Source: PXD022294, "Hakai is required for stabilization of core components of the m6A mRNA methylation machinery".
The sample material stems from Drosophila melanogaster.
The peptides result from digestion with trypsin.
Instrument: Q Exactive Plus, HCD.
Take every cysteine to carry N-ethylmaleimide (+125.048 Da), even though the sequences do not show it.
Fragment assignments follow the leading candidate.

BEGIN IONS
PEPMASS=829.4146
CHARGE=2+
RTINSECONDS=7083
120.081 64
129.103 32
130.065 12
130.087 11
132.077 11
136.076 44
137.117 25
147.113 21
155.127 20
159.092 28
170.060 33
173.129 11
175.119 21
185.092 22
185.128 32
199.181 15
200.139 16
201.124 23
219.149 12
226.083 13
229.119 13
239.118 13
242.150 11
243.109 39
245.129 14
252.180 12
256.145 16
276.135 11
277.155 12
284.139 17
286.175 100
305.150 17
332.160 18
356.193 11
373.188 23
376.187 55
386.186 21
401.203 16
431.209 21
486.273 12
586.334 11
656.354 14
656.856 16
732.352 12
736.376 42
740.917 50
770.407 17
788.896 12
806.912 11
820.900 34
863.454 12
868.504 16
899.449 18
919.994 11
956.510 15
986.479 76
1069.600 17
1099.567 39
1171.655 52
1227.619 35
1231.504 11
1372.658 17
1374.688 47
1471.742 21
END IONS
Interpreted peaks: 185.128: y(1)+, 286.175: y(2)+, 401.203: y(3)+, 770.407: y(6)+, 899.449: y(7)+, 986.479: y(8)+, 1099.567: y(9)+, 1227.619: y(10)+, 1374.688: y(11)+, 1471.742: y(12)+, 736.376: y(12)++, 284.139: b(2)+, 431.209: b(3)+, 1372.658: b(11)+, 256.145: a(2)+, 820.900: p-NH3++, 173.129: int(LS-CO), 201.124: int(LS), 229.119: int(LD), 242.150: int(QL), 245.129: int(PF), 276.135: int(FQ), 373.188: int(PFQ), 486.273: int(PFQL), 120.081: immonium F, 159.092: immonium W
Putative peptide: WPFQLSEQQLDTR(+10.01) (confidence 99%)
Mods: a heavy SILAC label on R13; Molecular formula: C68[13C]6H110N16[15N]4O23; Precursor mass error: +0.7 ppm; Share of listed intensity explained: 50%; Backbone bonds with an ion: 10 of 12; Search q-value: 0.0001; Source protein: LD13361p (Snx27, Q9W486); Protein positions: 228-240; Residues whose order the peaks leave open: Q8-L10